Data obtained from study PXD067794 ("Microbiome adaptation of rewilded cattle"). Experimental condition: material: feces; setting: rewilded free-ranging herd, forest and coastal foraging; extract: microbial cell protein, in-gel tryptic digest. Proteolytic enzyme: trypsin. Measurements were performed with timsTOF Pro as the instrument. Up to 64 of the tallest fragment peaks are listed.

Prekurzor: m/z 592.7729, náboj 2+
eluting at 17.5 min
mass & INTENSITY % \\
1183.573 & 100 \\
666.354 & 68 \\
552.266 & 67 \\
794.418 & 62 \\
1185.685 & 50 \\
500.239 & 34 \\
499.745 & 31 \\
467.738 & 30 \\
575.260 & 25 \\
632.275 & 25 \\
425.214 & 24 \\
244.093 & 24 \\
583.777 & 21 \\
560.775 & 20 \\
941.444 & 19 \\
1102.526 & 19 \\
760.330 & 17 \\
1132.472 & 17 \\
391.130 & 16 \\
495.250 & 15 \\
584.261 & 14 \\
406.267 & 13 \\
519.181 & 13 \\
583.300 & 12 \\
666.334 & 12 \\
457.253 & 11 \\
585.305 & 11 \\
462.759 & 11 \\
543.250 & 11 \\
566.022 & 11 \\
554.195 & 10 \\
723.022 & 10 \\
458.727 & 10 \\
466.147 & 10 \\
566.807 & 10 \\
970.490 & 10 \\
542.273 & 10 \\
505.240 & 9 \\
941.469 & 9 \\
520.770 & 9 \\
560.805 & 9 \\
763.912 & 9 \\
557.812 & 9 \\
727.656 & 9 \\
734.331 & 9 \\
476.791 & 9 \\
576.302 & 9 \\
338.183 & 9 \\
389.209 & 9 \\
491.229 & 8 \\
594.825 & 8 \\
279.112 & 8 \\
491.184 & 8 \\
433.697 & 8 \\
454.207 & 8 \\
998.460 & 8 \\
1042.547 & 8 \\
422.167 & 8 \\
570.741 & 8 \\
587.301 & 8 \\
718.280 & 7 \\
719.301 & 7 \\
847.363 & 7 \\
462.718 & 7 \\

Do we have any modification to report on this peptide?
Yes, list oxidation on M4.

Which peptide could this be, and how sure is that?
DAGM[Oxidation]QLQSYR, 0.99

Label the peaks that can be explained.
y5 = 666.354, y6 = 794.418, y8(2+) = 499.745, y8-64(2+) = 467.738, b6 = 632.275, y3 = 425.214, b3 = 244.093, prec-18(2+) = 583.777, prec-64(2+) = 560.775, y7 = 941.444, b7 = 760.330, b4 = 391.130, prec-17(2+) = 584.261, b5 = 519.181, y2 = 338.183, y8-17(2+) = 491.229, y8 = 998.460, b8 = 847.363, y7-17(2+) = 462.718

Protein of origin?
Aspartate aminotransferase, mitochondrial (GOT2, P12344), residues 171 to 180.

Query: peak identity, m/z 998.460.
The ion at m/z 998.460 is y8, corresponding to the last 8 residues (GMQLQSYR), charge 1+.

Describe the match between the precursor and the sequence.
The calculated m/z comes out at 592.7719, for an error of +1.8 ppm.